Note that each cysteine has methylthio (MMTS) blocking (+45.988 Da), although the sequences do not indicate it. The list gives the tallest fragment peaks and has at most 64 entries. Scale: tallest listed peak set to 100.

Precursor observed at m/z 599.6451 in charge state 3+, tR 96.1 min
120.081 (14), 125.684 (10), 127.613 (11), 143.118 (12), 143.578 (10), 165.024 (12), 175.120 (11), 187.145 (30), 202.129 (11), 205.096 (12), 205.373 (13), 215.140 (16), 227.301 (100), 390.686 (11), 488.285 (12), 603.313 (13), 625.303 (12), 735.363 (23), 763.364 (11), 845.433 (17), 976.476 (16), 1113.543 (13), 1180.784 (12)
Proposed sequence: ITIGVEAHMLEDALER
Reliability: 99%
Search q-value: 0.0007
Observed mass: 1795.913 Da
Peak annotations: y2-H2O^2 = 143.578, y1 = 175.120, a2 = 187.145, b2 = 215.140, y4 = 488.285, y5 = 603.313, y13^2 = 735.363, y7 = 845.433, y8 = 976.476, y9 = 1113.543

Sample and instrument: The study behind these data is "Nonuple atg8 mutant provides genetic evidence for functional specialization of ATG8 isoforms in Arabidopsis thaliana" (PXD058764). The sample originates from Arabidopsis thaliana. Sample details: strain: Col-0; material: seedlings, 7-day-old; extract: streptavidin pull-down of biotinylated proteins, on-bead trypsin digest. Peptides were generated by digestion with trypsin. The spectra come from Orbitrap Exploris 480, and fragmentation was by HCD.